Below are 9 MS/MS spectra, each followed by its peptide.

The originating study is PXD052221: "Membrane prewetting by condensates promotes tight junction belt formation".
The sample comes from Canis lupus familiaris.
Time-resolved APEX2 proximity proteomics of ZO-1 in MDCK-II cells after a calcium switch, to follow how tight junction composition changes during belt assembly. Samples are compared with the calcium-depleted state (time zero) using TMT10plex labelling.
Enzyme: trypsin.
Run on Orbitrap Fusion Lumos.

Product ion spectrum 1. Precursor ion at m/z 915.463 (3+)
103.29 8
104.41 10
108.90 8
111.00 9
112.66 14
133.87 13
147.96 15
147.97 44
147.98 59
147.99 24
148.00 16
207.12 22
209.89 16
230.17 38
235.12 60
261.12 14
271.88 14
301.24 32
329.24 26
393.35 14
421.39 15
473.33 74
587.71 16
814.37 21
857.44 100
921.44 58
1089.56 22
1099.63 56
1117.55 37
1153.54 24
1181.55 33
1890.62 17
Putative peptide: (tmt)-VM(ox)WGSDPYPHTEPQQATTPK(tmt)
Match probability: 0.90
Close rivals: none in contention
Calculated mass: 2743.3681 Da; Protein's organism: Canis lupus; Observed mass: 2743.367 Da
Annotated peaks: 230.17 is cleaved tag, 301.24 is a1, 329.24 is b1, 473.33 is y2, 814.37 is b12-H2O 2+, 857.44 is b6-CH4SO, 921.44 is b6, 1099.63 is y8, 1117.55 is b8-CH4SO, 1181.55 is b8

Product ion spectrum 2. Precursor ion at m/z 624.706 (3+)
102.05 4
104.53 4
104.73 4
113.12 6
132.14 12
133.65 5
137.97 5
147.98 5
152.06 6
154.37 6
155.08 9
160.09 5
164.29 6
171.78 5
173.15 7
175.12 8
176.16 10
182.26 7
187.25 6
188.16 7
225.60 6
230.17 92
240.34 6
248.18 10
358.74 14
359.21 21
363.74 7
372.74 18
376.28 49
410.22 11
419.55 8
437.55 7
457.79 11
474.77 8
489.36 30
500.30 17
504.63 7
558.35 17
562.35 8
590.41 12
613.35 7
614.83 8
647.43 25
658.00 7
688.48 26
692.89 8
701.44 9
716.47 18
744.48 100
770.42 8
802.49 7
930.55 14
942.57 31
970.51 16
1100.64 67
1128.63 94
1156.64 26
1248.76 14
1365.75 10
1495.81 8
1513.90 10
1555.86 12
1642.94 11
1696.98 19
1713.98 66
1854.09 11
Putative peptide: (tmt)-EK(tmt)PEGEPGTLK(tmt)
Match probability: 0.99
Close rivals: none in contention
Calculated mass: 1871.0973 Da; Protein's organism: Canis lupus; Observed mass: 1871.096 Da
Annotated peaks: 102.05 is immonium E, 155.08 is int. PG, 230.17 is cleaved tag, 358.74 is b2 2+, 359.21 is b1, 363.74 is y5-H2O 2+, 372.74 is y5 2+, 376.28 is y1, 489.36 is y2, 500.30 is b5 2+, 590.41 is y3, 613.35 is b7 2+, 647.43 is y4, 688.48 is a2, 716.47 is b2, 744.48 is y5, 930.55 is y7, 942.57 is b4, 1100.64 is a6, 1128.63 is b6, 1156.64 is y9, 1365.75 is b9-H2O, 1513.90 is y10

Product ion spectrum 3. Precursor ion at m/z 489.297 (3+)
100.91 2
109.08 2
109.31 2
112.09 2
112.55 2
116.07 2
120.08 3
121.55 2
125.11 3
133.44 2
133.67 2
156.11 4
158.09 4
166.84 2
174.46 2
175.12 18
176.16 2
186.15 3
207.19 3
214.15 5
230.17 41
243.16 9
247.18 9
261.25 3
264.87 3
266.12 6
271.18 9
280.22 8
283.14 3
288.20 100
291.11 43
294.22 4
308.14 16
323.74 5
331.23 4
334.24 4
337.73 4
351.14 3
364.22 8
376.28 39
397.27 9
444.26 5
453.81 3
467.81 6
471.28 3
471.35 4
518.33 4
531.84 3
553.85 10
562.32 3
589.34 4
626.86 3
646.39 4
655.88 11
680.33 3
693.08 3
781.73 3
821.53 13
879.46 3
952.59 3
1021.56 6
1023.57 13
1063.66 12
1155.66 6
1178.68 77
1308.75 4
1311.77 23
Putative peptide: (tmt)-K(tmt)SFLEDLR
Match probability: 0.99
Close rivals: none in contention
Calculated mass: 1464.8706 Da; Observed mass: 1464.869 Da
Annotated peaks: 112.09 is immonium R-NH3, 120.08 is immonium F, 158.09 is y1-NH3, 175.12 is y1, 230.17 is cleaved tag, 271.18 is y2-NH3, 288.20 is y2, 294.22 is b1 2+, 337.73 is b2 2+, 467.81 is b4 2+, 646.39 is b7 2+, 821.53 is b3, 879.46 is y7, 1063.66 is b5, 1178.68 is b6

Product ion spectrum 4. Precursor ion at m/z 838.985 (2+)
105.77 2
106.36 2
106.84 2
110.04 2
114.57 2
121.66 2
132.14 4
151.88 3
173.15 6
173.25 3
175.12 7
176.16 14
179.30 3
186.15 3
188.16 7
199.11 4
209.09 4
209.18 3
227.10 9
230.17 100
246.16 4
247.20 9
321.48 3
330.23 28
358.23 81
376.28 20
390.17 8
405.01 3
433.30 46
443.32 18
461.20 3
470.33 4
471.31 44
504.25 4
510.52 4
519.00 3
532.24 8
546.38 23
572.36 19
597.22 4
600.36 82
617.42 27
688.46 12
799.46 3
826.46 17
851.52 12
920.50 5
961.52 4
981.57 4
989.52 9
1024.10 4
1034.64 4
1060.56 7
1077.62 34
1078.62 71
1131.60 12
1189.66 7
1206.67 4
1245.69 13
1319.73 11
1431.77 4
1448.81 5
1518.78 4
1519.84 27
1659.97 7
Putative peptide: (tmt)-QLEPEYAALGK(tmt)
Match probability: 0.99
Close rivals: none in contention
Calculated mass: 1675.9551 Da; Protein's organism: Canis lupus; Observed mass: 1675.955 Da
Annotated peaks: 199.11 is int. EP-CO, 209.09 is int. EP-H2O, 227.10 is int. EP, 230.17 is cleaved tag, 330.23 is a1, 358.23 is b1, 376.28 is y1, 390.17 is int. PEY, 433.30 is y2, 443.32 is a2, 461.20 is int. PEYA, 471.31 is b2, 532.24 is int. PEYAA, 546.38 is y3, 572.36 is a3, 600.36 is b3, 617.42 is y4, 688.46 is y5, 826.46 is b5, 851.52 is y6, 961.52 is a6, 989.52 is b6, 1060.56 is b7, 1077.62 is y8, 1131.60 is b8, 1206.67 is y9

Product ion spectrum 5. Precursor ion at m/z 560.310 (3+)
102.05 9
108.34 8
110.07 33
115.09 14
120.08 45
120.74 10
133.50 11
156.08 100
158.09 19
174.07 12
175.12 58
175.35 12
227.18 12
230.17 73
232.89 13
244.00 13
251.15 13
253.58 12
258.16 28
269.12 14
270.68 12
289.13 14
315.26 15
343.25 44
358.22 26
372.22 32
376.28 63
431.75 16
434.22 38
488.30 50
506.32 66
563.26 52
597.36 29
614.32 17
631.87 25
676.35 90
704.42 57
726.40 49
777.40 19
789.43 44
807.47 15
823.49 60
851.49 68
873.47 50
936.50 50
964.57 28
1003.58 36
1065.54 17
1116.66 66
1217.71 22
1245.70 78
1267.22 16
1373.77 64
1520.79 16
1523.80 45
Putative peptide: (tmt)-ERVEFILEQMR
Match probability: 0.98
Close rivals: none in contention
Calculated mass: 1677.9075 Da; Protein's organism: Canis lupus; Observed mass: 1677.908 Da
Annotated peaks: 102.05 is immonium E, 120.08 is immonium F, 158.09 is y1-NH3, 175.12 is y1, 230.17 is cleaved tag, 258.16 is b2 2+, 289.13 is y2-NH3, 372.22 is b4 2+, 434.22 is y3, 563.26 is y4, 597.36 is b3-NH3, 676.35 is y5, 726.40 is b4-NH3, 789.43 is y6, 873.47 is b5-NH3, 936.50 is y7, 1003.58 is b6, 1065.54 is y8, 1116.66 is b7, 1217.71 is a8, 1245.70 is b8, 1373.77 is b9

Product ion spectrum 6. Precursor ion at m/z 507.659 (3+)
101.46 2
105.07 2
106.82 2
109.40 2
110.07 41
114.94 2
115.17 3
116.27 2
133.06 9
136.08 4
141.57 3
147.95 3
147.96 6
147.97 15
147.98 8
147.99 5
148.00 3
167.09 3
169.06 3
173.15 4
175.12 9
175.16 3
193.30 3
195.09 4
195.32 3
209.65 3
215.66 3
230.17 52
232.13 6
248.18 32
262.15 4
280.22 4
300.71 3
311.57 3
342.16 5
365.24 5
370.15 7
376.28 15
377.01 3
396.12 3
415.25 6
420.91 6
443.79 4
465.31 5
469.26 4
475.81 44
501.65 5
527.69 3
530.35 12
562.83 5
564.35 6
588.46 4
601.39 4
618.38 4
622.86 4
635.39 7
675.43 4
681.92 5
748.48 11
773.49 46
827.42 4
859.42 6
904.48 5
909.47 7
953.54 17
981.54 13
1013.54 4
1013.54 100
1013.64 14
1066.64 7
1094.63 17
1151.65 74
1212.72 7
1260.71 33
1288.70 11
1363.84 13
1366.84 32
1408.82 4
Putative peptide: (tmt)-K(tmt)ADIATSK(tmt)
Match probability: 0.90
Close rivals: none in contention
Calculated mass: 1519.9542 Da; Observed mass: 1519.955 Da
Annotated peaks: 230.17 is cleaved tag, 376.28 is y1, 443.79 is b4 2+, 501.65 is precursor-H2O 3+, 564.35 is y3, 635.39 is y4, 748.48 is y5, 773.49 is b3

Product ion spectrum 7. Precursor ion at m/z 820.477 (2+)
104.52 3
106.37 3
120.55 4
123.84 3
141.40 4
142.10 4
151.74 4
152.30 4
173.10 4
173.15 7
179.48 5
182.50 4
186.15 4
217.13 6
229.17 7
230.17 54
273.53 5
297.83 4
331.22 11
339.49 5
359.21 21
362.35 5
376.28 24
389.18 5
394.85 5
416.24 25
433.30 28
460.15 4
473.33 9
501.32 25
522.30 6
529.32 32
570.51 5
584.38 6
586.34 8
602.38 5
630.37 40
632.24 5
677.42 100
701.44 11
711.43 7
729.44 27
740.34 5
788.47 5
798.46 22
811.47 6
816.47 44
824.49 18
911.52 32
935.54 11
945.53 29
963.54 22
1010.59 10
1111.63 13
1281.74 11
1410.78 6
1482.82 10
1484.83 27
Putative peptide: (tmt)-EGLTVSFPFGK(tmt)
Match probability: 0.99
Close rivals: none in contention
Calculated mass: 1638.9387 Da; Protein's organism: Canis lupus; Observed mass: 1638.939 Da
Annotated peaks: 230.17 is cleaved tag, 331.22 is a1, 359.21 is b1, 376.28 is y1, 416.24 is b2, 433.30 is y2, 501.32 is a3, 529.32 is b3, 602.38 is a4, 630.37 is b4, 677.42 is y4, 701.44 is a5, 711.43 is b5-H2O, 729.44 is b5, 788.47 is a6, 798.46 is b6-H2O, 811.47 is precursor-H2O 2+, 816.47 is b6, 824.49 is y5, 911.52 is y6, 935.54 is a7, 945.53 is b7-H2O, 963.54 is b7, 1010.59 is y7, 1111.63 is y8, 1281.74 is y10

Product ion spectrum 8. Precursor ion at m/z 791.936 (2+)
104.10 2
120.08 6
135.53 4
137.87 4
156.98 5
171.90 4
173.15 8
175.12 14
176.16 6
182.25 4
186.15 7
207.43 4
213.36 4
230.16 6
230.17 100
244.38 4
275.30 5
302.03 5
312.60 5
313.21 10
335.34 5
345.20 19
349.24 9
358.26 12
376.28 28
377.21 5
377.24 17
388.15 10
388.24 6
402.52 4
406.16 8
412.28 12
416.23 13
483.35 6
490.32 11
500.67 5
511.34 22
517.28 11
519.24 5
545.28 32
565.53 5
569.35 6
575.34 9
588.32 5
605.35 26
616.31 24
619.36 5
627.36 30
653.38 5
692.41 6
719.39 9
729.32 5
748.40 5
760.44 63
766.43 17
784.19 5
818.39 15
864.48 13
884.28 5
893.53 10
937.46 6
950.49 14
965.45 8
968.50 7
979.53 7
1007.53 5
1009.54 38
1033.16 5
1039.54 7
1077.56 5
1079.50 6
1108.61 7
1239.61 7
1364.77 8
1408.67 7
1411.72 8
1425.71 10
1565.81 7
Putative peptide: (tmt)-FLDNPNYNK(tmt)
Match probability: 0.90
Close rivals: none in contention
Calculated mass: 1581.8557 Da; Observed mass: 1581.857 Da
Annotated peaks: 120.08 is immonium F, 230.17 is cleaved tag, 349.24 is a1, 358.26 is y1-H2O, 376.28 is y1, 377.24 is b1, 490.32 is b2, 605.35 is b3, 653.38 is y3, 719.39 is b4, 864.48 is y5

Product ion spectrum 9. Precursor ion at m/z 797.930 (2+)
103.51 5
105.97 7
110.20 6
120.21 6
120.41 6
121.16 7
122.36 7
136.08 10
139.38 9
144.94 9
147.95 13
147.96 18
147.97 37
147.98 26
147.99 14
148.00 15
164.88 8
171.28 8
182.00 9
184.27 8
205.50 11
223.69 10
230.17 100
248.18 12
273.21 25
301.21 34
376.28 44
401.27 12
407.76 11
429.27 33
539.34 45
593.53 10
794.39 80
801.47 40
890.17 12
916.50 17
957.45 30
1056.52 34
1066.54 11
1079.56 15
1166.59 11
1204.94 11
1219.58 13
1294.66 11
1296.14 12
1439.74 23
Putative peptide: (tmt)-AQSYDYVYK(tmt)
Match probability: 0.99
Close rivals: none in contention
Calculated mass: 1593.8445 Da; Observed mass: 1593.845 Da
Annotated peaks: 136.08 is immonium Y, 230.17 is cleaved tag, 273.21 is a1, 301.21 is b1, 376.28 is y1, 401.27 is a2, 429.27 is b2, 539.34 is y2, 794.39 is b5, 801.47 is y4, 916.50 is y5, 957.45 is b6, 1056.52 is b7, 1079.56 is y6, 1166.59 is y7, 1219.58 is b8, 1294.66 is y8